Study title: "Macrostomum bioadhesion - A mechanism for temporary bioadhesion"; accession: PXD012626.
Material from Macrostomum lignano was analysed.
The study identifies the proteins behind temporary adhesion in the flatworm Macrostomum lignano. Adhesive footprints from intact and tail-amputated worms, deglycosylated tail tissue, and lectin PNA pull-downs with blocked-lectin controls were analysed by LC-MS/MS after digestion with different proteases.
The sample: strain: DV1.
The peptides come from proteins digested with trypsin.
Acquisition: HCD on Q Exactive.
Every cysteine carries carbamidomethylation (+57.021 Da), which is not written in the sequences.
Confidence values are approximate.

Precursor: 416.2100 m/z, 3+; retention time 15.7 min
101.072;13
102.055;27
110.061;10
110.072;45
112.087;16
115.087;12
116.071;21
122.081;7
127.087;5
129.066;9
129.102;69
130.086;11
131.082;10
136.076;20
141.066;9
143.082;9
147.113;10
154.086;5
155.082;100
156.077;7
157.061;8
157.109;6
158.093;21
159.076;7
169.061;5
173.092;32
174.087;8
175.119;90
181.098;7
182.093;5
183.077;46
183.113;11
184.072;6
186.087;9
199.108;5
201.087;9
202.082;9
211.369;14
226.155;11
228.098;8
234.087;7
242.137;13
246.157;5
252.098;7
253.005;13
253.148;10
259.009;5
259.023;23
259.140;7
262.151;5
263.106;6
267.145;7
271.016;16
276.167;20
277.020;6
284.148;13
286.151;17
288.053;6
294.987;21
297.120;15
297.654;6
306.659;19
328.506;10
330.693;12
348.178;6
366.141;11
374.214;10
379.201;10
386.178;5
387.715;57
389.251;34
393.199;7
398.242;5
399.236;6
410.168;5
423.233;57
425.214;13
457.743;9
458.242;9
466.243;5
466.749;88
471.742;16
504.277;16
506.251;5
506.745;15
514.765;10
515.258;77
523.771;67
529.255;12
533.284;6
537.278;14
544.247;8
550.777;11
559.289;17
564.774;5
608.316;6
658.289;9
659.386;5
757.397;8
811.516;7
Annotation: {"102.055": "a1", "112.087": "Imm-R-NH3", "131.082": "int. SA-CO", "141.066": "int. SA-H2O", "157.109": "y1-H2O", "158.093": "y1-NH3", "159.076": "int. SA", "173.092": "a2", "174.087": "int. NS-CO", "175.119": "y1", "183.077": "b2-H2O", "184.072": "int. NS-H2O", "186.087": "int. AN", "201.087": "b2", "202.082": "int. NS", "259.140": "y2-NH3", "276.167": "y2", "297.120": "b3-H2O", "330.693": "y5++", "379.201": "y6-NH3++", "386.178": "int. NRD", "387.715": "y6++", "389.251": "y3", "423.233": "y7++", "457.743": "y8-H2O++", "458.242": "y8-H2O++ isotope", "466.749": "y8++", "504.277": "y4", "514.765": "y9-H2O++", "515.258": "y9-NH3++", "523.771": "y9++", "550.777": "y10-NH3++", "559.289": "y10++", "757.397": "y6-NH3"}
Call: EANSANRDLTR (confidence 99%)
Chemical formula: C48H83N19O20
Calculated monoisotopic mass: 1245.6062 Da
Precursor mass error: +1.6 ppm
Matched intensity: 51%
Bonds covered: 10 of 10